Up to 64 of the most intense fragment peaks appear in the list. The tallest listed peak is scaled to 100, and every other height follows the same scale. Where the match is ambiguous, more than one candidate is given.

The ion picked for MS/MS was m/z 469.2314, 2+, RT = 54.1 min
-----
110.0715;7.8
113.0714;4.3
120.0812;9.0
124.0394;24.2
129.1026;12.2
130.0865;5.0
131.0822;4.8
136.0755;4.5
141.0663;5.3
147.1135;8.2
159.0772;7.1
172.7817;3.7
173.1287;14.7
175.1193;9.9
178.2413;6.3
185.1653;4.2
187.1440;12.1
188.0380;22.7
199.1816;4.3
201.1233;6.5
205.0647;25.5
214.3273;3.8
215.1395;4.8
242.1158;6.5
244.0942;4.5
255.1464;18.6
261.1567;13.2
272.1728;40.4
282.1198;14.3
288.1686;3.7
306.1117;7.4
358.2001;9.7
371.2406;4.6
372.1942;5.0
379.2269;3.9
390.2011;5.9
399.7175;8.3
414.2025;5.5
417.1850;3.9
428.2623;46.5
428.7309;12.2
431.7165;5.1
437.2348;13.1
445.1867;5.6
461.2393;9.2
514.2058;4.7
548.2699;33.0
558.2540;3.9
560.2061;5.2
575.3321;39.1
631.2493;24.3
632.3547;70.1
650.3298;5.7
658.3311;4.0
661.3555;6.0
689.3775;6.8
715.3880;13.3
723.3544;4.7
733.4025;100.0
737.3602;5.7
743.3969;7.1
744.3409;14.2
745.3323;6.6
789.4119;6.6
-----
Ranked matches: {"GM[+15.9949]TGFGVPR": "99%"}
Modified residues: oxidation on M2 | Theoretical neutral mass: 936.4487 Da | Precursor error: -0.5 ppm | Share of listed intensity explained: 54% | Bonds covered: 7 of 8 | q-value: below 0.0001 | Protein match: Calponin-like protein OV9M (clik-1, Q23050) | Position in protein: 117-125 | Observed mass: 936.448 Da | Order not shown by the fragments: G1-M2
Peak annotations:
-----
110.0715;7.8 = unassigned
113.0714;4.3 = unassigned
120.0812;9.0 = imm. F
124.0394;24.2 = unassigned
129.1026;12.2 = unassigned
130.0865;5.0 = unassigned
131.0822;4.8 = int TG-CO
136.0755;4.5 = unassigned
141.0663;5.3 = b2-CH4SO
147.1135;8.2 = unassigned
159.0772;7.1 = int TG
172.7817;3.7 = unassigned
173.1287;14.7 = unassigned
175.1193;9.9 = y1
178.2413;6.3 = unassigned
185.1653;4.2 = unassigned
187.1440;12.1 = unassigned
188.0380;22.7 = unassigned
199.1816;4.3 = unassigned
201.1233;6.5 = unassigned
205.0647;25.5 = b2
214.3273;3.8 = unassigned
215.1395;4.8 = unassigned
242.1158;6.5 = b3-CH4SO
244.0942;4.5 = unassigned
255.1464;18.6 = y2-NH3
261.1567;13.2 = unassigned
272.1728;40.4 = y2
282.1198;14.3 = unassigned
288.1686;3.7 = y5 2+
306.1117;7.4 = b3
358.2001;9.7 = y7-H2O 2+
371.2406;4.6 = y3
372.1942;5.0 = unassigned
379.2269;3.9 = unassigned
390.2011;5.9 = unassigned
399.7175;8.3 = unassigned
414.2025;5.5 = unassigned
417.1850;3.9 = unassigned
428.2623;46.5 = y4
428.7309;12.2 = unassigned
431.7165;5.1 = y8-H2O 2+
437.2348;13.1 = parent-CH4SO 2+
445.1867;5.6 = unassigned
461.2393;9.2 = unassigned
514.2058;4.7 = unassigned
548.2699;33.0 = unassigned
558.2540;3.9 = unassigned
560.2061;5.2 = unassigned
575.3321;39.1 = y5
631.2493;24.3 = unassigned
632.3547;70.1 = y6
650.3298;5.7 = unassigned
658.3311;4.0 = unassigned
661.3555;6.0 = unassigned
689.3775;6.8 = unassigned
715.3880;13.3 = y7-H2O
723.3544;4.7 = unassigned
733.4025;100.0 = y7
737.3602;5.7 = unassigned
743.3969;7.1 = unassigned
744.3409;14.2 = unassigned
745.3323;6.6 = b8-H2O
789.4119;6.6 = unassigned
-----

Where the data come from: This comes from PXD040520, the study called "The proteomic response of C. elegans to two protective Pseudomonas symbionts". Biological source: Caenorhabditis elegans. Recorded for this sample: material: whole body; genotype: wild type; treatment: Escherichia coli OP50 (control); time: 12 h post L4 (young adult); medium: peptone-free medium plates. Proteins were subjected to digestion with trypsin. Setup: Orbitrap Fusion Lumos, HCD.